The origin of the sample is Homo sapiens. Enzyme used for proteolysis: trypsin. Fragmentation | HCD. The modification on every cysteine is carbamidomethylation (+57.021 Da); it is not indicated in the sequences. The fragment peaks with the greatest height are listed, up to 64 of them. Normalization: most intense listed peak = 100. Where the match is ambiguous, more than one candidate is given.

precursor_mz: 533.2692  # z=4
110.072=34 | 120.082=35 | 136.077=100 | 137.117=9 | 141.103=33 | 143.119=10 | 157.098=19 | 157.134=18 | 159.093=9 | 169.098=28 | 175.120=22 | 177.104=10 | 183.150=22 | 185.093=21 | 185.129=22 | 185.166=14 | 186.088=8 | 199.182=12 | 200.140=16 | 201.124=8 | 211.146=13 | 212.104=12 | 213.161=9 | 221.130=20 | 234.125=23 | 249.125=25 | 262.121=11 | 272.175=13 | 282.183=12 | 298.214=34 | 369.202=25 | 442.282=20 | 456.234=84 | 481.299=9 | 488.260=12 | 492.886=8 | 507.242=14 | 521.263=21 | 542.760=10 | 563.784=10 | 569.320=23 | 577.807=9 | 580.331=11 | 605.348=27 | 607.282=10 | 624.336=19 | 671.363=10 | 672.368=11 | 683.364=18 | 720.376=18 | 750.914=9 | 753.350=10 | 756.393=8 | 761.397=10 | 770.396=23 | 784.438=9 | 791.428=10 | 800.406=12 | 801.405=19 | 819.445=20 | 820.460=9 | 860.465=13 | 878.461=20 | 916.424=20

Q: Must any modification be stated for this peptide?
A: Yes, the peptide is modified: deamidation on N7.

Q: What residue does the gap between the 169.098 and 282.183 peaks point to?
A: A difference of 113.085 is observed; it matches leucine or isoleucine (L/I), residue mass 113.084.

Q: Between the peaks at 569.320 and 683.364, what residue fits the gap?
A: For a gap of 114.044, the match is asparagine (N), with residue mass 114.043.

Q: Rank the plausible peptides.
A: APLASFN[+0.9840]HSSALYSNLSGHR
Estimated confidence: almost certain, 99%
Runners-up: none

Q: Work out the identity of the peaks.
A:
175.120 → y1
369.202 → y3
456.234 → y4
569.320 → y5
683.364 → y6
770.396 → y7
169.098 → b2
282.183 → b3
507.242 → b10²⁺
542.760 → b11²⁺
141.103 → a2
157.134 → int(LA-CO)
183.150 → int(PL-CO)
185.129 → int(LA)
201.124 → int(LS)
211.146 → int(PL)
110.072 → imm(H)
120.082 → imm(F)
136.077 → imm(Y)

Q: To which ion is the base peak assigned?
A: The signal at m/z 136.077 is annotated imm(Y): the immonium ion of tyrosine.

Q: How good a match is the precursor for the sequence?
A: Taking 533.2645 as the calculated m/z, the error equals +8.8 ppm.

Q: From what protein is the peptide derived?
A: Synemin (SYNM, O15061), residues 363 to 382.